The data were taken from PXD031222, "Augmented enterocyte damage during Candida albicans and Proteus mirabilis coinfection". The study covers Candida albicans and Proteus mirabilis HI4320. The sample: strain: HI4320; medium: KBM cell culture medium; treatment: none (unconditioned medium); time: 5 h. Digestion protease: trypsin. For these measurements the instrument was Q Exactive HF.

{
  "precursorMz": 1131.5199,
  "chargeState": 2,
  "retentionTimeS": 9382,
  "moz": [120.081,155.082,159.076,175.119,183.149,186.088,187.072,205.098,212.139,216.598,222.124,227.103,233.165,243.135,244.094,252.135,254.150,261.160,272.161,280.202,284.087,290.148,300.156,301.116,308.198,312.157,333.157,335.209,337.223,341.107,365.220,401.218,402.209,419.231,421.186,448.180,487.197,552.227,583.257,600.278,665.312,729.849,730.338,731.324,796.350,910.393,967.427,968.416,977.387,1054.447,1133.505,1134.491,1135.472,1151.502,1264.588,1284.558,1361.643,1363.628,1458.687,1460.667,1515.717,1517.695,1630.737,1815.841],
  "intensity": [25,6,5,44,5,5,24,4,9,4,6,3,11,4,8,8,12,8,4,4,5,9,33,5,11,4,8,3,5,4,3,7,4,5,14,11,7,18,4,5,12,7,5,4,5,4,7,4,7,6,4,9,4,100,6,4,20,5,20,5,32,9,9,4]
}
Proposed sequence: GELFGQDGPPLPSGNMLMMDR
Confidence: firm
Mods: none
Matched intensity: 80%
Bond coverage: 18 of 20
Protein's organism: Proteus mirabilis
Precursor neutral mass: 2261.025 Da
Residues whose order the peaks leave open: G1-E2, G5-Q6
Peak labels: {"1151.502": "y10", "175.119": "y1", "300.156": "b3", "1515.717": "y14", "120.081": "imm F", "187.072": "b2", "1458.687": "y13", "1361.643": "y12", "552.227": "y4", "421.186": "y3", "665.312": "y5", "308.198": "internal PPL", "233.165": "internal LF-CO", "448.180": "internal FGQD", "1630.737": "y15", "1134.491": "y10-NH3", "290.148": "y2", "252.135": "internal GPP", "261.160": "internal LF", "333.157": "internal FGQ", "244.094": "internal QD", "967.427": "y8", "487.197": "internal PSGNM", "729.849": "y13++", "155.082": "internal GP", "1264.588": "y11", "1054.447": "y9", "159.076": "a2", "186.088": "internal GQ", "301.116": "internal GQD", "796.350": "y6", "600.278": "internal PSGNML", "1133.505": "y10-H2O", "272.161": "a3", "243.135": "internal EL", "1815.841": "y17", "205.098": "internal FG", "910.393": "y7", "365.220": "internal GPPL"}